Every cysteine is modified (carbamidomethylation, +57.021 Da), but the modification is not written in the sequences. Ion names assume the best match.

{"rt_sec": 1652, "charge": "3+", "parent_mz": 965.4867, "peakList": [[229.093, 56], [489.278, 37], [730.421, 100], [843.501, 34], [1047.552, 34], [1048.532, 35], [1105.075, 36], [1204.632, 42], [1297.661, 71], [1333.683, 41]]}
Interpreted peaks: 489.278 -> y5; 730.421 -> y8; 843.501 -> y9; 1047.552 -> y21^2+; 229.093 -> b2; 1297.661 -> b13
Putative peptide: NNAGETVLLGRN(+0.98)GSDYSATQIGALAGVSR via the M+2 peak [tentative, 55%]

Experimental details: Metaproteomic analysis of biological traces recovered from historical garments to identify proteins from humans, microbes and other organisms. Thirteen textile samples were analysed. Conditions of this sample: material: biological traces on historical clothing; extract: SDS-PAGE single band, trypsin digest. The sample was digested using trypsin. Mass spectrometer used: Orbitrap Astral.